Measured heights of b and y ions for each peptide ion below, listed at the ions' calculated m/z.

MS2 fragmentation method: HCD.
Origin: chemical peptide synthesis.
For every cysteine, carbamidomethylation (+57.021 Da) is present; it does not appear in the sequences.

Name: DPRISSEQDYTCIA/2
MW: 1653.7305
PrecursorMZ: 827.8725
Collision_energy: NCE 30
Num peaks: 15
203.139 349 y2
363.170 333 y3
369.188 63 b3
457.222 174 b8^2
464.217 95 y4
514.736 555 b9^2
569.304 143 b5
596.267 365 b10^2
646.791 412 b11^2
785.379 190 b7
913.437 999 b8
1028.464 856 b9
1191.528 365 b10
1292.575 285 b11
1452.606 238 b12

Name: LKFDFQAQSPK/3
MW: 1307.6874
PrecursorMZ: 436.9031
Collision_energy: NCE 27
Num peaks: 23
147.113 80 y1
230.132 20 y4^2
242.186 110 b2
244.166 380 y2
252.644 60 b4^2
265.650 30 y5^2
326.179 60 b5^2
329.680 10 y6^2
331.198 310 y3
389.255 40 b3
390.208 60 b6^2
403.214 60 y7^2
425.727 10 b7^2
459.256 240 y4
504.282 260 b4
530.293 999 y5
598.309 160 y10^2
651.350 120 b5
658.352 140 y6
779.409 50 b6
805.420 40 y7
850.446 20 b7
920.447 30 y8

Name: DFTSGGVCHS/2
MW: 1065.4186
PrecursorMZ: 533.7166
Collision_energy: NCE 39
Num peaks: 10
106.050 200 y1
243.109 999 y2
263.103 559 b2
364.150 110 b3
403.139 799 y3
502.208 60 y4
559.229 250 y5
616.251 649 y6
703.283 509 y7
804.331 400 y8

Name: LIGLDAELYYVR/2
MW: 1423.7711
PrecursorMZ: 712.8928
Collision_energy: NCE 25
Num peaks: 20
175.119 40 y1
227.175 300 b2
274.187 30 y2
284.197 210 b3
397.281 50 b4
437.251 100 y3
512.308 60 b5
583.345 20 b6
599.809 50 y10^2
600.314 140 y4
656.351 110 y11^2
713.398 230 y5
825.472 20 b8
842.441 150 y6
913.478 210 y7
988.535 10 b9
1028.505 490 y8
1141.589 80 y9
1198.610 999 y10
1311.694 30 y11

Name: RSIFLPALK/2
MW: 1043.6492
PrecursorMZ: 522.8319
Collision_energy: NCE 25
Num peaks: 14
147.113 589 y1
260.197 330 y2
309.192 30 b5^2
331.234 20 y3
357.719 290 b6^2
393.237 200 b7^2
428.287 410 y4
504.293 80 b4
541.371 30 y5
617.377 659 b5
688.439 20 y6
785.467 969 b7
888.555 60 y8
898.551 999 b8

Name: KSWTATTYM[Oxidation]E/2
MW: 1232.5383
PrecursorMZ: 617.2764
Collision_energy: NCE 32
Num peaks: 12
148.060 519 y1
216.134 70 b2
295.096 999 y2
402.214 50 b3
458.159 160 y3
503.261 110 b4
559.207 40 y4
574.298 150 b5
675.346 160 b6
776.394 480 b7
939.457 440 b8
1086.492 80 b9